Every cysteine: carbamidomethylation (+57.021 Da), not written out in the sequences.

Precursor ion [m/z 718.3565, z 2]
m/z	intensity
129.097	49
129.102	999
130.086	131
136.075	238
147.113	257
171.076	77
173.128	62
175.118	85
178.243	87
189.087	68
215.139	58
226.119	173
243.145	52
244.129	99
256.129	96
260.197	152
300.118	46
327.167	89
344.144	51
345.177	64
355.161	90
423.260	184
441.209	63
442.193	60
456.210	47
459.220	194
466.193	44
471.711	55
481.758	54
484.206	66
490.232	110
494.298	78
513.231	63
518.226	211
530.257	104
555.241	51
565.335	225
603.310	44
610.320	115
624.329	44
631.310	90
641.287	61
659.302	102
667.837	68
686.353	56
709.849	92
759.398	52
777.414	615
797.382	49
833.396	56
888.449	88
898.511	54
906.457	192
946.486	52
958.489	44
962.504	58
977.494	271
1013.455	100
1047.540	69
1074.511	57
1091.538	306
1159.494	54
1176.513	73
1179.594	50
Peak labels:
y1 +K	147.113
y2 +I	260.197
y3 +Y	423.260
y4 +A	494.298
y5 +A	565.335
y7 +PD	777.414
y8 +E	906.457
y9 +A	977.494
y10 +N	1091.538
y11++ +K	610.320
y12++ +D	667.837
b3 +TDK	345.177
b4 +N	459.220
b5 +A	530.257
b6 +E	659.302
b9++ +PDA	471.711
b10 +A	1013.455
b11 +Y	1176.513
y1-H2O	129.102
y1-NH3	130.086
y7-H2O	759.398
y8-H2O	888.449
y10-NH3	1074.511
b3-H2O	327.167
b4-H2O	441.209
b4-NH3	442.193
b5-NH3	513.231
b6-H2O	641.287
b11-NH3	1159.494
a2	189.087
a6	631.310
prec-NH3++	709.849
KN internal	243.145
DK internal	244.129
PDAA internal	355.161
PDAAY internal	518.226
Y immonium	136.075
Sequence: TDKNAEPDAAYIK
Estimated confidence: 99%
Modified residues: none; Precursor error: -0.4 ppm; Neutral mass: 1434.698 Da

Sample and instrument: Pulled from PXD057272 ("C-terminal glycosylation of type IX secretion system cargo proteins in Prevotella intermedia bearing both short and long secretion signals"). The origin of the sample is Prevotella intermedia ATCC 25611 = DSM 20706. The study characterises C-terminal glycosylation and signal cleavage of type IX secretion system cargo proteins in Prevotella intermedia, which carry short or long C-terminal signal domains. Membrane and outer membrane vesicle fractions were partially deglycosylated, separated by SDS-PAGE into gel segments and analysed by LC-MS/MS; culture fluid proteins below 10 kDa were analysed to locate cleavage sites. Cleaved with trypsin. MS/MS acquired on Orbitrap Fusion Lumos.